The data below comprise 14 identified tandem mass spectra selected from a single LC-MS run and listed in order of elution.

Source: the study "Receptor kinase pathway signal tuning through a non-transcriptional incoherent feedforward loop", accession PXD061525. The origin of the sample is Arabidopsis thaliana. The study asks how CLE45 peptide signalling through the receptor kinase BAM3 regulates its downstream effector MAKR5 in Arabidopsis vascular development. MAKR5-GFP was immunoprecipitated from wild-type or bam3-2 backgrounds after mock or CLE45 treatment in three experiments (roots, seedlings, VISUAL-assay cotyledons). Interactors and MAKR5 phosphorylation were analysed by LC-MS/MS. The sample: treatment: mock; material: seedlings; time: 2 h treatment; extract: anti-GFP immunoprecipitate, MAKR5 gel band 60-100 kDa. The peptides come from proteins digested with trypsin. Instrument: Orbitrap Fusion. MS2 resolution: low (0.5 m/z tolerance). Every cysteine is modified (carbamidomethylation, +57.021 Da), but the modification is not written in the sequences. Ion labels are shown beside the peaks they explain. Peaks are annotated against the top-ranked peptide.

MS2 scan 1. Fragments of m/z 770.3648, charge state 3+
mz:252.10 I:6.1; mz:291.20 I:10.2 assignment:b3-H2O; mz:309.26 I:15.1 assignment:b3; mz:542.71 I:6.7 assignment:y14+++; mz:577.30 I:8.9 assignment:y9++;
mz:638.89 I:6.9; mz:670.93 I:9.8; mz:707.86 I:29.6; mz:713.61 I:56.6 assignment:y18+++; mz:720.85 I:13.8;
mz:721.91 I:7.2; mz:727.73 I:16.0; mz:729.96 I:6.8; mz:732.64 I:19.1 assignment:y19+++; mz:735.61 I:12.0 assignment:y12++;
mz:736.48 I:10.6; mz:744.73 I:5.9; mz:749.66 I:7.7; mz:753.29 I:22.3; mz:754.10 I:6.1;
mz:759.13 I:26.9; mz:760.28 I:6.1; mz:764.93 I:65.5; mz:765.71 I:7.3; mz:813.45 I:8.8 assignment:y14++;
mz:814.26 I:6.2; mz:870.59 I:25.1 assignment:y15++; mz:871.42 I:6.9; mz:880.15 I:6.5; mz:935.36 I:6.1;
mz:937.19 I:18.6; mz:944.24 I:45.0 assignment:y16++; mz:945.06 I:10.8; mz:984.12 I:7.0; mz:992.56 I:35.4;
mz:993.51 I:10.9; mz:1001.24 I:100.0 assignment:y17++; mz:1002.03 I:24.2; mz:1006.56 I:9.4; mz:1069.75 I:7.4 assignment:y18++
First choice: NGHNFNGVNSDRVEHREEAK
P(correct): 0.90
Theoretical neutral mass: 2308.0693 Da
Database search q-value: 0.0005

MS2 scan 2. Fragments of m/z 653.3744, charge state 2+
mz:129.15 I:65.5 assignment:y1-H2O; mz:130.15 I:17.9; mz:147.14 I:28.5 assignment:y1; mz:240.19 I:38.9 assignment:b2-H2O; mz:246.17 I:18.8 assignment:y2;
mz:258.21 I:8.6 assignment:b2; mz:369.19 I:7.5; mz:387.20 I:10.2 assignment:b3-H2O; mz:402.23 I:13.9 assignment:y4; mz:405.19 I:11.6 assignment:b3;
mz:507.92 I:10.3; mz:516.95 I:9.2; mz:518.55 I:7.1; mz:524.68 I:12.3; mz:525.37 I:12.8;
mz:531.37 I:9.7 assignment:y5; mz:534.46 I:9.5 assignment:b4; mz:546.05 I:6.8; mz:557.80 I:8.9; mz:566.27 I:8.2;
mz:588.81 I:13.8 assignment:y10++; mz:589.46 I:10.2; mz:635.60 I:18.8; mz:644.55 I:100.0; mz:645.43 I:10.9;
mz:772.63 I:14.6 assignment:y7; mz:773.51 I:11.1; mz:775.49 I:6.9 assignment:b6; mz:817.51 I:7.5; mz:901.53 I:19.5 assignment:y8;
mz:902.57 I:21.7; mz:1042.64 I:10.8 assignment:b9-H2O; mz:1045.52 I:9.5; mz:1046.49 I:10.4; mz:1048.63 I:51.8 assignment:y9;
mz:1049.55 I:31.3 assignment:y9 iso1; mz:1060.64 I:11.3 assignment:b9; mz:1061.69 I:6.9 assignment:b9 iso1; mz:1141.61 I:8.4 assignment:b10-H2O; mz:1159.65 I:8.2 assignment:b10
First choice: EKFEKLEGVVK
P(correct): 0.99
Theoretical neutral mass: 1304.7340 Da
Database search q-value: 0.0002

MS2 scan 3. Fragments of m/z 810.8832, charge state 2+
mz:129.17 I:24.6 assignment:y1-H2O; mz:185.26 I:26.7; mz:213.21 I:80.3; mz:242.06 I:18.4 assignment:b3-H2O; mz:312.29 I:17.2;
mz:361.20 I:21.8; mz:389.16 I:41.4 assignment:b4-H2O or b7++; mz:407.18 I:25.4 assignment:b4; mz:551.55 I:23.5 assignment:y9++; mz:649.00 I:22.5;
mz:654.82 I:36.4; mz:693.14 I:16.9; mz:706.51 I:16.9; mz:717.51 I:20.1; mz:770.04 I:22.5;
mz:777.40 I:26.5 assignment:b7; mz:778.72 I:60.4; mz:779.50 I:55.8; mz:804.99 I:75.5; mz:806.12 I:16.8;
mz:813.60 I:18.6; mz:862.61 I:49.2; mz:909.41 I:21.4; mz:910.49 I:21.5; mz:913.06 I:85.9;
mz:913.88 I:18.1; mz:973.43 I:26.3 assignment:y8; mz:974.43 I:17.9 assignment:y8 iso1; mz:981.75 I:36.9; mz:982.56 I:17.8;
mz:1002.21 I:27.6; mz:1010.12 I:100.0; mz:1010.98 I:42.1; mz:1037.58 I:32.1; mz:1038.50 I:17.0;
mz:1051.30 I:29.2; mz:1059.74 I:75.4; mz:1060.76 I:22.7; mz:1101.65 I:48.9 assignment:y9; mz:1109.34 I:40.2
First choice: GDSFIKEQTASM(ox)YK
P(correct): 0.90
Theoretical neutral mass: 1619.7501 Da
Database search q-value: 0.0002
From protein: ERBB-3 BINDING PROTEIN 1 (EBP1, Q96327)

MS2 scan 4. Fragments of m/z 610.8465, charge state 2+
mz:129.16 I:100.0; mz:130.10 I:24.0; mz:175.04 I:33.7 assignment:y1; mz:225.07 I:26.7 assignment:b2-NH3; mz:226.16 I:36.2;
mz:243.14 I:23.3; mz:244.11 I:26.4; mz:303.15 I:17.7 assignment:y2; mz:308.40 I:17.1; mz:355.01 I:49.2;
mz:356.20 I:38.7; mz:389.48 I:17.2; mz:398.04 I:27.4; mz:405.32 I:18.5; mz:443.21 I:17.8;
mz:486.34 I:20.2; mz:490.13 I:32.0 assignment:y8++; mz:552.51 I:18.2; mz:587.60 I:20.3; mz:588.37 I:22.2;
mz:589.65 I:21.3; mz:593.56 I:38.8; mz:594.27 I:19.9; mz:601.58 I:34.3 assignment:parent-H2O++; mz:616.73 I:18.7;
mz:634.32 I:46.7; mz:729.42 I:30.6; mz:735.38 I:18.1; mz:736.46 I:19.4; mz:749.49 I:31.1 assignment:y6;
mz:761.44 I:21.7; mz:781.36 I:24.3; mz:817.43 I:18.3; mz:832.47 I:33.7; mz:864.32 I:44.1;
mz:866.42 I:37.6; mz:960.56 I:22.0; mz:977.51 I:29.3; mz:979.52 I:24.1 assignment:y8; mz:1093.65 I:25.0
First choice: KLVMMSIDKR
P(correct): 0.90
Theoretical neutral mass: 1219.6781 Da
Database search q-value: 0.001

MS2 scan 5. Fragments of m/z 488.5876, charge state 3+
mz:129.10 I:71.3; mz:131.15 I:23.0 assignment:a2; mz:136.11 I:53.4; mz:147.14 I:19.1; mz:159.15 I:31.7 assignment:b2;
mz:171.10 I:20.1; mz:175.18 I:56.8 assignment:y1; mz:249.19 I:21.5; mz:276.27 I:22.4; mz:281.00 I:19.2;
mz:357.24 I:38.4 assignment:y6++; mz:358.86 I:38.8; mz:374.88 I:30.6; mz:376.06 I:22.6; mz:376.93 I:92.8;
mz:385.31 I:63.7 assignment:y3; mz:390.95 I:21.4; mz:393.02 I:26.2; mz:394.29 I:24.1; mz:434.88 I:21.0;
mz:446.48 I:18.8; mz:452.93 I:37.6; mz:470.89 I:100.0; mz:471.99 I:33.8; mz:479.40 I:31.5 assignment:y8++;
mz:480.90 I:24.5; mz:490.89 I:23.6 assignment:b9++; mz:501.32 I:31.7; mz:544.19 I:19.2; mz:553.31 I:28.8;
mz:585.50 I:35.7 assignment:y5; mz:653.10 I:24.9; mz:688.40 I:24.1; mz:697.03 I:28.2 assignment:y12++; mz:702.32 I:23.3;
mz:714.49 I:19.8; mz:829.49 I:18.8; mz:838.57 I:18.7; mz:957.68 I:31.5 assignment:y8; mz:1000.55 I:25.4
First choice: ASSNFEDKTVPLR
P(correct): 0.99
Theoretical neutral mass: 1462.7416 Da
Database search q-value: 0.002

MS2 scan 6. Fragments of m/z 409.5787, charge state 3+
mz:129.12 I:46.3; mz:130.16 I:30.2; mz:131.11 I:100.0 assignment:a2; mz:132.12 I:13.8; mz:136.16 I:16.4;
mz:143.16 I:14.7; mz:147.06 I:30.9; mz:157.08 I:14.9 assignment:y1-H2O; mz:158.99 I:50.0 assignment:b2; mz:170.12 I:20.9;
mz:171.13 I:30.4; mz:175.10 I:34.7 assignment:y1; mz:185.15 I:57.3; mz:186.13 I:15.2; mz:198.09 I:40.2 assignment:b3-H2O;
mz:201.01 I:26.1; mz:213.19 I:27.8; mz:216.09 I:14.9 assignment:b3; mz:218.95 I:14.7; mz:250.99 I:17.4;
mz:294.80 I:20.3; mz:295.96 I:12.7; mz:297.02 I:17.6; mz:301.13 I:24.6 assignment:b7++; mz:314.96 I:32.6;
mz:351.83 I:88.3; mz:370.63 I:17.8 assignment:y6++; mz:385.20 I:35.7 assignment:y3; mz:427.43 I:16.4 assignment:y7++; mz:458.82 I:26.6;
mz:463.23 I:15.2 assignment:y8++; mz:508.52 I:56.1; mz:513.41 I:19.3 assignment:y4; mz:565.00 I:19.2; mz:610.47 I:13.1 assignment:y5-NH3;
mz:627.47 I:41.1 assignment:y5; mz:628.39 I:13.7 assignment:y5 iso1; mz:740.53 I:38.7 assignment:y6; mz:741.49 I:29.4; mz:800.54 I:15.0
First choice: SAGSALLNKPLR
P(correct): 0.99
Theoretical neutral mass: 1225.7143 Da
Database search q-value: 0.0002

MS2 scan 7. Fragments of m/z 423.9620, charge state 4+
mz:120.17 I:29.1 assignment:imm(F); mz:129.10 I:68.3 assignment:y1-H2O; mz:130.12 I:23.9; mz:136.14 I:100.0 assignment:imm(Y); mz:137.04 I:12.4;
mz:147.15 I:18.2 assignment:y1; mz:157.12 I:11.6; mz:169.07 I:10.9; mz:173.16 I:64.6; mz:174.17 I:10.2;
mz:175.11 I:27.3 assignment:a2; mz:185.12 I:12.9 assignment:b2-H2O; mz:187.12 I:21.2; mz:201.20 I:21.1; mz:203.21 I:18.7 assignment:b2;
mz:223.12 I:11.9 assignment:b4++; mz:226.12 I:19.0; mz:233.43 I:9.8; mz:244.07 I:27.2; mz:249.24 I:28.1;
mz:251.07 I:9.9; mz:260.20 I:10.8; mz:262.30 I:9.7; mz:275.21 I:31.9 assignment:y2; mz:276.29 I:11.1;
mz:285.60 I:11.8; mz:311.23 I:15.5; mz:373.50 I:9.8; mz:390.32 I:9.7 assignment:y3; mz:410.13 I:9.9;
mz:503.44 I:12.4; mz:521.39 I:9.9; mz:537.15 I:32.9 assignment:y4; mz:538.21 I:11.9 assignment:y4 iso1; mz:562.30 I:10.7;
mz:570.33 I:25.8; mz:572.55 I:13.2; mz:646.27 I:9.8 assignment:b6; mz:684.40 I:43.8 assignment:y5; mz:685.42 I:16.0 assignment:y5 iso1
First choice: DSNKNSYSIFFDKK
P(correct): 0.99
Theoretical neutral mass: 1691.8155 Da
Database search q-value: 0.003
From protein: Acetyl-coenzyme A carboxylase carboxyl transferase subunit beta, chloroplastic (accD, P56765)

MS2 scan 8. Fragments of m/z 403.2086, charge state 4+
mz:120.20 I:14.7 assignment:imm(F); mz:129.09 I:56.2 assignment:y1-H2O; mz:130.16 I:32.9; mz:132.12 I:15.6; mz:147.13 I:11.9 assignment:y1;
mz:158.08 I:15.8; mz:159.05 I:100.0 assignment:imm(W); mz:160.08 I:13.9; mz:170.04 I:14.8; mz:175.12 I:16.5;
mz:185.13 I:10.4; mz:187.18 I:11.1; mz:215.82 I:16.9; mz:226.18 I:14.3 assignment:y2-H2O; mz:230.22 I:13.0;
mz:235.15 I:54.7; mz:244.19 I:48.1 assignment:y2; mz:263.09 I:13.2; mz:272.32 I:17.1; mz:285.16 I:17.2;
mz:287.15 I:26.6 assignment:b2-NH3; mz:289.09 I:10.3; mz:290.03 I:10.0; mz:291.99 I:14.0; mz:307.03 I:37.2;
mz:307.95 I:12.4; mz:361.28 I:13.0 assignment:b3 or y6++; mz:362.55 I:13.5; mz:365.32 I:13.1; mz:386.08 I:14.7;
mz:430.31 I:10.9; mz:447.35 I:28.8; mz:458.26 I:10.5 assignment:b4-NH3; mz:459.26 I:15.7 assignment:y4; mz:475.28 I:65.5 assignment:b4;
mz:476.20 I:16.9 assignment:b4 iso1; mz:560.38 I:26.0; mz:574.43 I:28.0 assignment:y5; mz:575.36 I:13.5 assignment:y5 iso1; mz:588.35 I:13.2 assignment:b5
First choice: FRGNIWDFDSKPK
P(correct): 0.99
Theoretical neutral mass: 1608.8049 Da
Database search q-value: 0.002

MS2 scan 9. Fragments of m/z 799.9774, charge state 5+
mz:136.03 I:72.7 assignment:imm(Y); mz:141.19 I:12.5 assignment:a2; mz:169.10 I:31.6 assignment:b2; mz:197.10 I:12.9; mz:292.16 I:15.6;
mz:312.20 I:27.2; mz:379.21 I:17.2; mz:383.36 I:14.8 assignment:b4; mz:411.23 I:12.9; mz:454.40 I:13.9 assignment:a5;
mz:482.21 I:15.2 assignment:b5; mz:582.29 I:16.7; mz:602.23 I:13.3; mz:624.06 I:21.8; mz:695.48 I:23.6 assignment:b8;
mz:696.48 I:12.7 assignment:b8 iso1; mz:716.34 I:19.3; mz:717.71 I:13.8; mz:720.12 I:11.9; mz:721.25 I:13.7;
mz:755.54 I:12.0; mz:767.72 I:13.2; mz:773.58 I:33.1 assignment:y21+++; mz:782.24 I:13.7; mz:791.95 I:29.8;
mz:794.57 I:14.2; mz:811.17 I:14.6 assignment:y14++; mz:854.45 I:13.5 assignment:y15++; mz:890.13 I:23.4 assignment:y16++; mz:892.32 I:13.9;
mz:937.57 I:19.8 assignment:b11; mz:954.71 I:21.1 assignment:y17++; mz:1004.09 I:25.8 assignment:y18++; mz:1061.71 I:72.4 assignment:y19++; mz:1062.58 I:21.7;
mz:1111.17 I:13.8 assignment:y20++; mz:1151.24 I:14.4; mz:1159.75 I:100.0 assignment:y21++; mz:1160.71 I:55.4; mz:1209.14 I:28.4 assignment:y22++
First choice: APVDVAAAAGNYTSYQVPVDVEASGHYQQKEEDASNSK
P(correct): 0.90
Theoretical neutral mass: 3994.8457 Da
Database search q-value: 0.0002

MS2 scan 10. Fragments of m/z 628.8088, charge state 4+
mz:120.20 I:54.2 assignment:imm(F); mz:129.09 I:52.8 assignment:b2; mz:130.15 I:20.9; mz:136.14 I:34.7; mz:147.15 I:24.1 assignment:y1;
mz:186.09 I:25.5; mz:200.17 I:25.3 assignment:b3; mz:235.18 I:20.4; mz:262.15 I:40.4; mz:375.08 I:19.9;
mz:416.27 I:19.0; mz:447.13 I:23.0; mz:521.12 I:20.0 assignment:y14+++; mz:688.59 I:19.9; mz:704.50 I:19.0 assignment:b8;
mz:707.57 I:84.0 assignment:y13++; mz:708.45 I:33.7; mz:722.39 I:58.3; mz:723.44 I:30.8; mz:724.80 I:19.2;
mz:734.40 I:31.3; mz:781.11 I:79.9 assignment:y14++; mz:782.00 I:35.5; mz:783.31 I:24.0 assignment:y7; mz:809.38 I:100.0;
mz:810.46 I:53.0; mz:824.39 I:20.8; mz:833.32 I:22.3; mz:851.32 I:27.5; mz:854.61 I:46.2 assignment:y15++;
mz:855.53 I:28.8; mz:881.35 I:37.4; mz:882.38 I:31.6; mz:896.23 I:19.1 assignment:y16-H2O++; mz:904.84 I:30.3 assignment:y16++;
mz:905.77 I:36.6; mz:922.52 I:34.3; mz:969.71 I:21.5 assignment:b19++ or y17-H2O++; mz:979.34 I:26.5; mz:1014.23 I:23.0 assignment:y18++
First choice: AGATGQAFTFFGDQDSKHASDLIK
P(correct): 0.90
Theoretical neutral mass: 2511.2030 Da
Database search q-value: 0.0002

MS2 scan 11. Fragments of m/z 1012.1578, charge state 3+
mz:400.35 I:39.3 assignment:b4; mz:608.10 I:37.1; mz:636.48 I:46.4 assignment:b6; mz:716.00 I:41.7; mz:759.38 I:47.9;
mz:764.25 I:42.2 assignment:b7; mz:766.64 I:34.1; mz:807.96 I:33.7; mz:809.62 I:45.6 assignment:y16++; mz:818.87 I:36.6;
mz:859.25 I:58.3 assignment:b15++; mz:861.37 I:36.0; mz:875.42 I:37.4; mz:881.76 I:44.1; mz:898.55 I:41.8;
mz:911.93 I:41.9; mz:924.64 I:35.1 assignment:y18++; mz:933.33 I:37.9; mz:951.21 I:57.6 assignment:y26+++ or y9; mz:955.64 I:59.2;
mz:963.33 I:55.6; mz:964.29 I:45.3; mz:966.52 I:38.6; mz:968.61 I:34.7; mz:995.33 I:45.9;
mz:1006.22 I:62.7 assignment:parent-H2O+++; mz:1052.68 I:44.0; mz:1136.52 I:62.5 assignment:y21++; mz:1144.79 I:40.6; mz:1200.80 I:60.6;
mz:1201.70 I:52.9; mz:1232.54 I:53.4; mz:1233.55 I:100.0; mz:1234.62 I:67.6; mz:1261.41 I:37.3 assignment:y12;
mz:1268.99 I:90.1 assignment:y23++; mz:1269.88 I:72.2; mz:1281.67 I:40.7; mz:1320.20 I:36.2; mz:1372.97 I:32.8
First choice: SPSQVHQFYLDDSVLGRPGSDGEMVSVK
P(correct): 0.90
Theoretical neutral mass: 3033.4502 Da
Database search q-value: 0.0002
From protein: At1g13730 (At1g13730, Q9LMX6)

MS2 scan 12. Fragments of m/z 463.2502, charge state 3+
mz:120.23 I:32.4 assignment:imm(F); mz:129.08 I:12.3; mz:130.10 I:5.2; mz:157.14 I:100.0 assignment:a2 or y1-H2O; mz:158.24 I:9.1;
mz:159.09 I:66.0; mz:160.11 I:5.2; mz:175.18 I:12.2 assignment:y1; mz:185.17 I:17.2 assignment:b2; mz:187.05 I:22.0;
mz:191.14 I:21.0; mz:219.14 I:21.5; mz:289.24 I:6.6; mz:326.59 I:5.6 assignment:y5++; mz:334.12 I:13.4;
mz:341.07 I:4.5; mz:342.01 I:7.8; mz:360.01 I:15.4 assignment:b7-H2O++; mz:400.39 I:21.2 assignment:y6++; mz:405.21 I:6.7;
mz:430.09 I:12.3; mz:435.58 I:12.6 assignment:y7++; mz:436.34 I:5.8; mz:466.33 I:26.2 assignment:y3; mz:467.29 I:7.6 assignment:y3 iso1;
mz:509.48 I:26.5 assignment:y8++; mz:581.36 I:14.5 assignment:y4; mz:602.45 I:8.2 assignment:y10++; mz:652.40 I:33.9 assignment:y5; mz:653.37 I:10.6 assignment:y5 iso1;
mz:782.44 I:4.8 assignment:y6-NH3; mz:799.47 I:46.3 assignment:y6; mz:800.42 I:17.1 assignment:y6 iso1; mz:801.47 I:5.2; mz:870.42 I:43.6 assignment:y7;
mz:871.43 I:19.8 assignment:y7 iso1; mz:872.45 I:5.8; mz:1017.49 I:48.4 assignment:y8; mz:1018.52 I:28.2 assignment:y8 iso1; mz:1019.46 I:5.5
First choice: AISVFAFADKYR
P(correct): 0.99
Theoretical neutral mass: 1386.7296 Da
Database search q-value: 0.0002

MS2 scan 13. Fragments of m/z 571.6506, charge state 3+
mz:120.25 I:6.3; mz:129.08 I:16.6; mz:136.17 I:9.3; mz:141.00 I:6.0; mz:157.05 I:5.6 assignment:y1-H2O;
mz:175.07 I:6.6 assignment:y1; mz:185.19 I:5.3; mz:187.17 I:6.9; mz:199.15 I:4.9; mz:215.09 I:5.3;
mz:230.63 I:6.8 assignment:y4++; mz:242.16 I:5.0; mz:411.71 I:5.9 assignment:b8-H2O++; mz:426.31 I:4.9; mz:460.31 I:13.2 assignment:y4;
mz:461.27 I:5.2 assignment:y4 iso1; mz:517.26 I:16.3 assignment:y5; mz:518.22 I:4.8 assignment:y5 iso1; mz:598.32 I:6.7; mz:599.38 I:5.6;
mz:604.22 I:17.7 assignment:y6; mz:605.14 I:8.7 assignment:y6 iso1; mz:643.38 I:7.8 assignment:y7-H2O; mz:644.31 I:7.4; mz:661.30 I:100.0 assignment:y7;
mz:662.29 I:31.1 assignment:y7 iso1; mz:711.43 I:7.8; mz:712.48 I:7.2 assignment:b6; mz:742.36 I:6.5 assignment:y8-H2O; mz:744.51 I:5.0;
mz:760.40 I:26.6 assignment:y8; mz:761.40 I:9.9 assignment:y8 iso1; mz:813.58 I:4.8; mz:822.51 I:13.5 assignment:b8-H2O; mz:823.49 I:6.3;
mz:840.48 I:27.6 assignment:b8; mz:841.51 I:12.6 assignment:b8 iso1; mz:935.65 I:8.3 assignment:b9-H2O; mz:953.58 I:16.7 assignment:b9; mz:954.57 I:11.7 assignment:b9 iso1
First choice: ELKVELAGLVGSGPMGR
P(correct): 0.99
Theoretical neutral mass: 1711.9291 Da
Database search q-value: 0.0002

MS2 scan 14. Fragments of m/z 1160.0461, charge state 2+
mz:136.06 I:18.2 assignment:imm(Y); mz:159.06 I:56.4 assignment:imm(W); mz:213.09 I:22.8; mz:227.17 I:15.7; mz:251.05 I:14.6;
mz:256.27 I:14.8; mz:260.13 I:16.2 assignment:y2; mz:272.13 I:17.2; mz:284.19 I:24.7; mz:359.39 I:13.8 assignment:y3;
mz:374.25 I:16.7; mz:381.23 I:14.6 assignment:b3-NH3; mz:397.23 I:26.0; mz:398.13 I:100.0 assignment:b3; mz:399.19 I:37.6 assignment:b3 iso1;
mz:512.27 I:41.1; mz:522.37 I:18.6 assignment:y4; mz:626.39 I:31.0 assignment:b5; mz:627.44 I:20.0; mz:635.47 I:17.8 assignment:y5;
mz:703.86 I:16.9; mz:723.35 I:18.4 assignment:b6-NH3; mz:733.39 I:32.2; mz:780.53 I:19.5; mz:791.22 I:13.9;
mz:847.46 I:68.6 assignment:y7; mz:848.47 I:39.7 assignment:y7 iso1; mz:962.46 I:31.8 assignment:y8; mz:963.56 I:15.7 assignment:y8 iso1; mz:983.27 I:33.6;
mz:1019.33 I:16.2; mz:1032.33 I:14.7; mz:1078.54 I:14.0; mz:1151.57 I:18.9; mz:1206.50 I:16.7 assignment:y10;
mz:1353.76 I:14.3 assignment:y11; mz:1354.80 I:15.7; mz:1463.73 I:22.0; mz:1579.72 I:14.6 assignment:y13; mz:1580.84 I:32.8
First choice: NPWIDNPEFEDDPDLYVLK
P(correct): 0.99
Theoretical neutral mass: 2318.0743 Da
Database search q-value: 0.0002